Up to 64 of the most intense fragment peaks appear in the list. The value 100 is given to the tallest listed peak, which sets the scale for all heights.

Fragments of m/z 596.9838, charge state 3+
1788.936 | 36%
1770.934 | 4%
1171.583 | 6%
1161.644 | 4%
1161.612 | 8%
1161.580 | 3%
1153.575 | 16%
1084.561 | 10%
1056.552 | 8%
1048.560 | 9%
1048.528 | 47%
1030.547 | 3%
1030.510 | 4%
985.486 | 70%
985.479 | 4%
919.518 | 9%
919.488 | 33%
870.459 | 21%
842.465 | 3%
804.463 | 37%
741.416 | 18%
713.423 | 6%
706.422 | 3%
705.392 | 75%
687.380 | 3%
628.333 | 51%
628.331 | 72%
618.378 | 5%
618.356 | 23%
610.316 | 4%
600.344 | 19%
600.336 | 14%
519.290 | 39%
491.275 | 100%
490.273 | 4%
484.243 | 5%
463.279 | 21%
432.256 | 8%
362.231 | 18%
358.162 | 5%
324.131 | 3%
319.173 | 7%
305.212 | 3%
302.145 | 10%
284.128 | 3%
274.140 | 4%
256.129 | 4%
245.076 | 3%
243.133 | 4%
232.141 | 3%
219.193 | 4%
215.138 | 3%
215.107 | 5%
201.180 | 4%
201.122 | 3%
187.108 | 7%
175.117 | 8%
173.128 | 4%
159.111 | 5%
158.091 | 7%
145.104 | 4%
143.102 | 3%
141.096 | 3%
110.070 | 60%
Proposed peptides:
  (itraq8)-GEHLEDVSVSLSGR (confident, 99%)
Mods: an iTRAQ 8-plex tag on the N-terminus; Formula: C68[13C]7H125N22[15N]O27; Calculated mass: 1787.9320 Da; Error: -1.4 ppm; Explained intensity: 83%; Bond coverage: 13 of 13; Residues the ladder does not order: none
Annotated peaks: 175.12 [y1] | 232.14 [y2] | 319.17 [y3] | 432.26 [y4] | 519.29 [y5] | 618.36 [y6] | 705.39 [y7] | 804.46 [y8] | 919.49 [y9] | 1048.53 [y10] | 1161.61 [y11] | 362.23 [b1] | 491.28 [b2] | 628.33 [b3] | 741.42 [b4] | 870.46 [b5] | 985.49 [b6] | 1084.56 [b7] | 1171.58 [b8] | 158.09 [y1-NH3] | 302.15 [y3-NH3] | 687.38 [y7-H2O] | 1030.51 [y10-H2O] | 610.32 [b3-H2O] | 484.24 [b6-H2O++] | 1153.58 [b8-H2O] | 463.28 [a2] | 600.34 [a3] | 713.42 [a4] | 842.47 [a5] | 1788.94 [parent] | 159.11 [VS-CO internal] | 173.13 [SL-CO internal] | 187.11 [VS internal] | 201.12 [SL internal] | 215.14 [LE-CO internal] | 243.13 [LE internal] | 245.08 [ED internal] | 256.13 [SVS-H2O internal] | 274.14 [SVS internal] | 358.16 [LED internal] | 110.07 [immonium H] | 305.21 [intact tag]

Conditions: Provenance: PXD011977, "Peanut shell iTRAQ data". organism=Arachis hypogaea. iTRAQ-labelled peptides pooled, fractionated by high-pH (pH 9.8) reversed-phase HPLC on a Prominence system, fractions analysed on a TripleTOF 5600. Experimental condition: run type: fraction series; material: shell; extract: high-pH reversed-phase peptide fraction; itraq channels: mixed treatment conditions. Proteins were digested with trypsin. The instrument used was TripleTOF 5600.